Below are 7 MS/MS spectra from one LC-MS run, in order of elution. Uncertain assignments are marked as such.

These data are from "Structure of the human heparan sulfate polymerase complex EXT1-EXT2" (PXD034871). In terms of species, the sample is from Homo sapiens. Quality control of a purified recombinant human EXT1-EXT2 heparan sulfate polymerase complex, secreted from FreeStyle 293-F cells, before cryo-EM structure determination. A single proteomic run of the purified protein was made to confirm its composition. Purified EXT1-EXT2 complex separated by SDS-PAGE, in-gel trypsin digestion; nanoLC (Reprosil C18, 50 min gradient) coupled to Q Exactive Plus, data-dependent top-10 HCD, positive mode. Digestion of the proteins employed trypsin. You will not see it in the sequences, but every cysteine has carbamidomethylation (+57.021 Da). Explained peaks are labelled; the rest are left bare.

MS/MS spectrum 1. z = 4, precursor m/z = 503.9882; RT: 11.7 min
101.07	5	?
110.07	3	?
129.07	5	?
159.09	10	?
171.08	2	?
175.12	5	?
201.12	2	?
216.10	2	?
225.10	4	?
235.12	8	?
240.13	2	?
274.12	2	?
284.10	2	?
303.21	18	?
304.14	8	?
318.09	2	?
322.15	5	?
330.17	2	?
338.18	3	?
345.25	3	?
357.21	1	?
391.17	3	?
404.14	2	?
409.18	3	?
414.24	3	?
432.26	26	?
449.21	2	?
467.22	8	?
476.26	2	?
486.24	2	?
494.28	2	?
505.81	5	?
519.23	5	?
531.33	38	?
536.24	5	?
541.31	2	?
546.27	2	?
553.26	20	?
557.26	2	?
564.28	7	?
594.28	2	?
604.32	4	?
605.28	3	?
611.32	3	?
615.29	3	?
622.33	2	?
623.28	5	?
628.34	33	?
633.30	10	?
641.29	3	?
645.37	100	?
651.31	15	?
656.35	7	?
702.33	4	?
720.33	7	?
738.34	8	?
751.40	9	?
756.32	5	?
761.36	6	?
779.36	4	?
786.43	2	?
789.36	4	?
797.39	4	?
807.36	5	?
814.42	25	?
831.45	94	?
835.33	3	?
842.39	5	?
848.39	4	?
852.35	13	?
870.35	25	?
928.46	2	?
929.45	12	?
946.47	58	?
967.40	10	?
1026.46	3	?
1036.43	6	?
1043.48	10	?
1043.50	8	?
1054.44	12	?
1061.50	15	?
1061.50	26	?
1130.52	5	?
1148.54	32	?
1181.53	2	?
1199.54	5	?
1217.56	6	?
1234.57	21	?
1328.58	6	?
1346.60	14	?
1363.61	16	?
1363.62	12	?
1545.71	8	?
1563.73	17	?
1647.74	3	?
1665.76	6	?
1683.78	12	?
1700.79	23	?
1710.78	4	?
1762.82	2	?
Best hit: unassigned

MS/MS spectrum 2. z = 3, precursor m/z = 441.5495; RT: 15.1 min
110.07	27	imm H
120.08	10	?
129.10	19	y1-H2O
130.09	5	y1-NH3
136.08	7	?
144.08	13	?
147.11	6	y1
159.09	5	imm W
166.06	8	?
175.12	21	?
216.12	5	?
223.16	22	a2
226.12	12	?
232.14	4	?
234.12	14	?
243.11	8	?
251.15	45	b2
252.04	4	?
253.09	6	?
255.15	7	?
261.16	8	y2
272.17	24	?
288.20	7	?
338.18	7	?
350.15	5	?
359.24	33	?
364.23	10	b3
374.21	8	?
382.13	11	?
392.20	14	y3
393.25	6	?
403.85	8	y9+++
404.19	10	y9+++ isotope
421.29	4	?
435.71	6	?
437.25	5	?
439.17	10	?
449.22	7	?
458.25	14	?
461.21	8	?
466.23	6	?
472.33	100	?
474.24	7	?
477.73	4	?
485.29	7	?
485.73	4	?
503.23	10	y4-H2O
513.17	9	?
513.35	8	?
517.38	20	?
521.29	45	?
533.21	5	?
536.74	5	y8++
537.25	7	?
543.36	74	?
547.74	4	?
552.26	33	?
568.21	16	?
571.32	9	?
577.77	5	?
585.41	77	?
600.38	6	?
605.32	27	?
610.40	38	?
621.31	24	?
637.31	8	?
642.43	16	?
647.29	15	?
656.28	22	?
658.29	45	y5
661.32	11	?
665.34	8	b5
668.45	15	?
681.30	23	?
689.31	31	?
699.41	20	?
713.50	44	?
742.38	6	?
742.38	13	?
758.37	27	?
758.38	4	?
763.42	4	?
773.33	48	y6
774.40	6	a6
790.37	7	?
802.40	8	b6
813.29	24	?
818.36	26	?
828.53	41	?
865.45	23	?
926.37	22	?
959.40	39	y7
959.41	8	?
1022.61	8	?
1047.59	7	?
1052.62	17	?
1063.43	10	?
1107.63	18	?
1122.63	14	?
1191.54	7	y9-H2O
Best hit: LHLWDHEMNK
Probability correct: 99%
Calculated mass: 1321.6237 Da; Precursor mass error: +2.2 ppm; Share of listed intensity explained: 21%

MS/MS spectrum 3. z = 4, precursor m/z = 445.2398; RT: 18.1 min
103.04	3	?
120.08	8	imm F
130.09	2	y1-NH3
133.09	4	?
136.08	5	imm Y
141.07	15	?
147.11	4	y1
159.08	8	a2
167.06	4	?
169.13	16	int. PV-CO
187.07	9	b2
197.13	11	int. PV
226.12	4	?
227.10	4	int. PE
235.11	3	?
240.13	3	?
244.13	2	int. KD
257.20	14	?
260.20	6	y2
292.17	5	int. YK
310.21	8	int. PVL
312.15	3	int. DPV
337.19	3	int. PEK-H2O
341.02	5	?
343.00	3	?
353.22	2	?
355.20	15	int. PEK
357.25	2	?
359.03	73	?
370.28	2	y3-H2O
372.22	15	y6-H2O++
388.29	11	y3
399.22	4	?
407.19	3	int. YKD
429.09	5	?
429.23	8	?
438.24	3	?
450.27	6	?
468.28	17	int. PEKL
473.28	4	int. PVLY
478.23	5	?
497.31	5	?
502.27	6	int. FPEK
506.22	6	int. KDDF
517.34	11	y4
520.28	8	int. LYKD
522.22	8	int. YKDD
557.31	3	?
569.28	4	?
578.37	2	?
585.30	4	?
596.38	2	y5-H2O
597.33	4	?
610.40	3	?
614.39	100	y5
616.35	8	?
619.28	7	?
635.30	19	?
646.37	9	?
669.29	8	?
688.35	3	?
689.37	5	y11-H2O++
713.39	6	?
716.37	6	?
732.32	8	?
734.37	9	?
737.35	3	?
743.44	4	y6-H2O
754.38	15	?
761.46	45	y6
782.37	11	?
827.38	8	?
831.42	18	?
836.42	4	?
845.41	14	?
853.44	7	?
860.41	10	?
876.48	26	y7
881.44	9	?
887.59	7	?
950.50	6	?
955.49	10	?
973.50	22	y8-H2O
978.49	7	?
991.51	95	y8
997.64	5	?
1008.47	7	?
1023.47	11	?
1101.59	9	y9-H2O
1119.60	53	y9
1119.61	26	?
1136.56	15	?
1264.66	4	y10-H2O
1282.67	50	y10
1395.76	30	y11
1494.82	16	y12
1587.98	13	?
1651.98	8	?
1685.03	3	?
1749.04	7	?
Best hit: ADPVLYKDDFPEKLK
Probability correct: 99%
Calculated mass: 1776.9298 Da; Precursor mass error: +0.2 ppm; Share of listed intensity explained: 57%

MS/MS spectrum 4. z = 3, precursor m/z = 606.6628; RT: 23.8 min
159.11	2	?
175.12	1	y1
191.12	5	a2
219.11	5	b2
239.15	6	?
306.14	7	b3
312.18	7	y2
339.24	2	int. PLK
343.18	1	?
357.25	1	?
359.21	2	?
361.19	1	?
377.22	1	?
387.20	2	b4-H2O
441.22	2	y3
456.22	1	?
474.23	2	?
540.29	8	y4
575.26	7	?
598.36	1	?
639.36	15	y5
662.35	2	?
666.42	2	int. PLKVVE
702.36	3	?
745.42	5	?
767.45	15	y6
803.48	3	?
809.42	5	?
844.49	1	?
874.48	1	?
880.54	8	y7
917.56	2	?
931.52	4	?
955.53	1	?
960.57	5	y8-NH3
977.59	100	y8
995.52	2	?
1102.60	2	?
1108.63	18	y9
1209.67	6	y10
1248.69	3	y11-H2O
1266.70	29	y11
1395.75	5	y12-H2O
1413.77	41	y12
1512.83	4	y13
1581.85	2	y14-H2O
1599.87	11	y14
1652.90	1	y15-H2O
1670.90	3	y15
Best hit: FASVFGTMPLKVVEHR
Probability correct: 99%
Calculated mass: 1816.9658 Da; Precursor mass error: +0.4 ppm; Share of listed intensity explained: 85%

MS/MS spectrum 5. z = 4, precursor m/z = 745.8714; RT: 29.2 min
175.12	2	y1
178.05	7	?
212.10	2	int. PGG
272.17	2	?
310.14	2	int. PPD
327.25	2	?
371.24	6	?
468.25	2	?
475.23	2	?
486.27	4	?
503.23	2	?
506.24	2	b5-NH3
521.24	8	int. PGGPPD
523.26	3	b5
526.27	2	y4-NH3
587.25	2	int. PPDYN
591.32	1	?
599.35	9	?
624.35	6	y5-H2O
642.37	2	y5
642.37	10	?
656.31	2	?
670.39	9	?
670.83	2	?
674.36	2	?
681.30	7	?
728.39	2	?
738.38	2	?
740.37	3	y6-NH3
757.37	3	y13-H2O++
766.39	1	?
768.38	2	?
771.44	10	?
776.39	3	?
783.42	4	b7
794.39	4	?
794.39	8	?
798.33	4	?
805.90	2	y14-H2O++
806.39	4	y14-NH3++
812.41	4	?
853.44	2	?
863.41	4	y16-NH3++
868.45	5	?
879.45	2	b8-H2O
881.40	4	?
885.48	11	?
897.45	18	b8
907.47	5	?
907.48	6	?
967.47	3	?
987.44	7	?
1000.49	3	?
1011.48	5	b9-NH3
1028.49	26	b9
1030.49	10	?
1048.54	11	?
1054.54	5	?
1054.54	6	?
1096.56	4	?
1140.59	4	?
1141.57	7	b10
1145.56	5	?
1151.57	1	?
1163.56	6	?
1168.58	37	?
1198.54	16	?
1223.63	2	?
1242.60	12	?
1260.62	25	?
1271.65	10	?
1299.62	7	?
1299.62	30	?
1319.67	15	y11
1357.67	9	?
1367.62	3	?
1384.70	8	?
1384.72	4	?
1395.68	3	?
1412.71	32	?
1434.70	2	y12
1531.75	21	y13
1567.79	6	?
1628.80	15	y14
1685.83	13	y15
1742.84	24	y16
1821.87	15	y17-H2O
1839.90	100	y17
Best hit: GTNHLLFNMLPGGPPDYNTALDVPRDR
Probability correct: 99%
Calculated mass: 2979.4661 Da; Precursor mass error: -3.2 ppm; Share of listed intensity explained: 43%

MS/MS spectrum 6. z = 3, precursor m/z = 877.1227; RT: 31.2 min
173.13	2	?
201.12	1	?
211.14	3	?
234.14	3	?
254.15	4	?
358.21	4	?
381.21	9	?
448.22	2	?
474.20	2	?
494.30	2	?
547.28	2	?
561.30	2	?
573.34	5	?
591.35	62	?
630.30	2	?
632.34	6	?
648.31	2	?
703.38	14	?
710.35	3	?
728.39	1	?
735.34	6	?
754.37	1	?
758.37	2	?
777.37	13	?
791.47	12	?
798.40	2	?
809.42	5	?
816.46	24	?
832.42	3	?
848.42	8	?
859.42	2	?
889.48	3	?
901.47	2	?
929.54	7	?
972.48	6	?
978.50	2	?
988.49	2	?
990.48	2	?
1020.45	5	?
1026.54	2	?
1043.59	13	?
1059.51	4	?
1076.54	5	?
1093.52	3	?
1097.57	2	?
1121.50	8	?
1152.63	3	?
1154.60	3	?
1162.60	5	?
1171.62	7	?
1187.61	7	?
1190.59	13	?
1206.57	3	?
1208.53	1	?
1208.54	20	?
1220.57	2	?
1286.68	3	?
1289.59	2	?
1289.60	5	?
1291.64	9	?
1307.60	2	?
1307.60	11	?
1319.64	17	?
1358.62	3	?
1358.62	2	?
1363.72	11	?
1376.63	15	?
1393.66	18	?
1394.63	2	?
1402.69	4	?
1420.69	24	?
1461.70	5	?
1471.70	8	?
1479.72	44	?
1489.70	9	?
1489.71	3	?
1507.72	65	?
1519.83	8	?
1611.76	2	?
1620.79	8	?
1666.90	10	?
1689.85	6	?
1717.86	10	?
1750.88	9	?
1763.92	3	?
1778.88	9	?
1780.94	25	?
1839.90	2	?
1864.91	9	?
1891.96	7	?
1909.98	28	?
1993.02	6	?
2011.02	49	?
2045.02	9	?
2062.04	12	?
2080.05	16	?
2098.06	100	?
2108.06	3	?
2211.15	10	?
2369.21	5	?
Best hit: unassigned

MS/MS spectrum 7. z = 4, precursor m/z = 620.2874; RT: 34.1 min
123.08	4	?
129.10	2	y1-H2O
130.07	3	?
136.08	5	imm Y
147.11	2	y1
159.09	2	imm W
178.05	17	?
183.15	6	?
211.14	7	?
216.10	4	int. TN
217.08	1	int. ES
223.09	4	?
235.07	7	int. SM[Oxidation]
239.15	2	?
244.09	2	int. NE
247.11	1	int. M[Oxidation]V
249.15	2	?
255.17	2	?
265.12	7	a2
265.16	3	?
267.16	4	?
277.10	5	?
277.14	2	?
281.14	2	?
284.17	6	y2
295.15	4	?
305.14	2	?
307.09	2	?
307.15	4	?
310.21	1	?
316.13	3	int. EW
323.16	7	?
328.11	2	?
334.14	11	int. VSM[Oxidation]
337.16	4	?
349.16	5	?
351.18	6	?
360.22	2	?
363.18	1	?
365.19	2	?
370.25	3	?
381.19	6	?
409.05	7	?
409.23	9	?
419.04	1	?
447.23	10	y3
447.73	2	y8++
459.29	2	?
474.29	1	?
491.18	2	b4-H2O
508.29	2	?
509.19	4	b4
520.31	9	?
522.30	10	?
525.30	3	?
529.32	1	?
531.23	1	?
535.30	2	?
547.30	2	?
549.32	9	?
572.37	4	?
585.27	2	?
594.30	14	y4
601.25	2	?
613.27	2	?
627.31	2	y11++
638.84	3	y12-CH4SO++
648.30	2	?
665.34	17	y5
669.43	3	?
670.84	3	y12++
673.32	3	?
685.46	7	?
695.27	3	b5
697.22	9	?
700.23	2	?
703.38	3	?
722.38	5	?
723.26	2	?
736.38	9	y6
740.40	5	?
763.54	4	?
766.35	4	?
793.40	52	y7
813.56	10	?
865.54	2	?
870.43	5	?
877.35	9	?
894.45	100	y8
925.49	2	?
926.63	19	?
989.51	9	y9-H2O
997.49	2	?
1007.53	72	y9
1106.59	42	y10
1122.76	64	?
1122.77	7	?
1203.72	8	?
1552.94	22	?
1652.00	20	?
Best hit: YESEWTNEVSM[Oxidation]VLTGAAFYHK
Probability correct: 99%
Calculated mass: 2477.1209 Da; Precursor mass error: -0.2 ppm; Share of listed intensity explained: 50%